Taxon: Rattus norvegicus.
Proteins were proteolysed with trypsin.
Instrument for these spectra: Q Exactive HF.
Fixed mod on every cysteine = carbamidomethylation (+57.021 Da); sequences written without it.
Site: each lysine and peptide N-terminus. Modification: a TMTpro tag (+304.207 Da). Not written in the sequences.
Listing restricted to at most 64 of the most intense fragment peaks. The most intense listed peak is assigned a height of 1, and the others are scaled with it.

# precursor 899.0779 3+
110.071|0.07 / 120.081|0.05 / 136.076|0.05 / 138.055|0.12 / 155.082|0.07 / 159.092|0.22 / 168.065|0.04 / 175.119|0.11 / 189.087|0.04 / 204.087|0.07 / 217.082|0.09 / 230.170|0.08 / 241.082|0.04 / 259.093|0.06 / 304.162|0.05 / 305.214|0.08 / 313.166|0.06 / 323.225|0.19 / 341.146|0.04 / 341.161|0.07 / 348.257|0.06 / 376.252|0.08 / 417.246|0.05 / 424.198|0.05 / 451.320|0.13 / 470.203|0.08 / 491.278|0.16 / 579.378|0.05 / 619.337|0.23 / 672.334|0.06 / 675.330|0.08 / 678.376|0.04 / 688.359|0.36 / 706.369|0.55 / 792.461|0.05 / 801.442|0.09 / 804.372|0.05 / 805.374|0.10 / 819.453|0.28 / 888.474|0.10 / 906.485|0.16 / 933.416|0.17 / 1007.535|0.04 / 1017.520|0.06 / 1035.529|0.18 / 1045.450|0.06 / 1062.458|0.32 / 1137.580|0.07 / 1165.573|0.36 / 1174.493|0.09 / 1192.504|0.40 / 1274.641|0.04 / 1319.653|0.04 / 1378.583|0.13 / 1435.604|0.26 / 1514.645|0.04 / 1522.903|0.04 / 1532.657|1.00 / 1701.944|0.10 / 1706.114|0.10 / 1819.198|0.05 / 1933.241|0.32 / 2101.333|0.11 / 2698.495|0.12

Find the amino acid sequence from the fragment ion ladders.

With m/z 899.0779 and charge 3+, the precursor has a neutral mass of 2694.212 Da.

From the C-terminus, the y series, with water plus one proton (19.018) as its origin:
y1 175.119: +156.101 = R
y2 304.162: +129.043 = E
y3 417.246: +113.084 = L/I
y5 675.330: +258.084 = a gap consistent with E + E
y6 804.372: +129.042 = E
y7 933.416: +129.044 = E
y8 1062.458: +129.042 = E
End of the y ladder to MH+: 1632.76 = residues left unassigned

Stepping through the b ions from the N-terminus, beginning from a proton (1.007):
b1 376.252: +375.245 = A with the terminal +304.21
b2 491.278: +115.026 = D
b3 619.337: +128.059 = Q
b4 706.369: +87.032 = S
b5 819.453: +113.084 = L/I
b6 906.485: +87.032 = S
b7 1035.529: +129.044 = E

Given the precursor mass, the b ion at 1035.529 and the y ion at 1062.458 break bonds that are 598.24 apart: residues left unassigned

Putting the steps together: ADQSLSE[598.24 Da]EEE[258.084 Da]LER. This is not a full sequence. Each L may be isoleucine.

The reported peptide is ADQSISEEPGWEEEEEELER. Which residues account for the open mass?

598.24: EPGWE, 598.239 by calculation
258.084: EE, 258.085 by calculation
Calculated mass 2694.211 Da; observed 2694.212 Da.

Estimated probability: 0.99
Annotation: b4 = 706.369, b4-18 = 688.359, y8 = 1062.458, b5 = 819.453, b3 = 619.337, immonium W = 159.092, b7 = 1035.529, y7 = 933.416, b2 = 491.278, b6 = 906.485, y1 = 175.119, b6-18 = 888.474, internal-SE = 217.082, b5-18 = 801.442, y5 = 675.330, tag ion = 305.214, b1 = 376.252, internal-EPGW = 470.203, internal-PGW = 341.161, internal-PG = 155.082, internal-EE = 259.093, a1 = 348.257, b7-18 = 1017.520, y3 = 417.246, y2 = 304.162, y6 = 804.372, internal-SE-28 = 189.087, internal-EE-18 = 241.082, a4 = 678.376, a7 = 1007.535